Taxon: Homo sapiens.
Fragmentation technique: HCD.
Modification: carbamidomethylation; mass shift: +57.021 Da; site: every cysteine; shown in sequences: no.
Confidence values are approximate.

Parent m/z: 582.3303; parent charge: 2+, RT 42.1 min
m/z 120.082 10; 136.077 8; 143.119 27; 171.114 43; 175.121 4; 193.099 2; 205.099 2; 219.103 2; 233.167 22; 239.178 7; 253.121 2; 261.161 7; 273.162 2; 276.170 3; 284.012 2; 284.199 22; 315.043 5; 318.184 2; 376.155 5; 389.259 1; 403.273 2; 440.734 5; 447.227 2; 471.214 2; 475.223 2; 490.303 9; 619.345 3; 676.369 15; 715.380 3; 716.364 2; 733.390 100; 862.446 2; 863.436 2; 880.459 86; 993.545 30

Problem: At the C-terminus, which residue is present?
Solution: Arginine, written R.

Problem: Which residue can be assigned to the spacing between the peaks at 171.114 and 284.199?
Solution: It works out to 113.085, which fits leucine or isoleucine (L/I) (residue mass 113.084).

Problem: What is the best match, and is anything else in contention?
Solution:
1. AVLFGGETLTR: 99%

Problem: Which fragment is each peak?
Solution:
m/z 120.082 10 imm. F; 136.077 8 ?; 143.119 27 a2; 171.114 43 b2; 175.121 4 y1; 193.099 2 ?; 205.099 2 int. FG; 219.103 2 ?; 233.167 22 int. LF-CO; 239.178 7 ?; 253.121 2 ?; 261.161 7 int. LF; 273.162 2 ?; 276.170 3 y2; 284.012 2 ?; 284.199 22 b3; 315.043 5 ?; 318.184 2 int. LFG; 376.155 5 ?; 389.259 1 ?; 403.273 2 ?; 440.734 5 y8(2+); 447.227 2 ?; 471.214 2 ?; 475.223 2 ?; 490.303 9 y4; 619.345 3 y5; 676.369 15 y6; 715.380 3 y7-H2O; 716.364 2 y7-NH3; 733.390 100 y7; 862.446 2 y8-H2O; 863.436 2 y8-NH3; 880.459 86 y8; 993.545 30 y9

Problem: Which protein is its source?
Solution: Kelch domain-containing protein 9 (KLHDC9, Q8NEP7), residues 271 to 281.

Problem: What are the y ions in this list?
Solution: y1, y2, y4, y5, y6, y7, y8 and y9.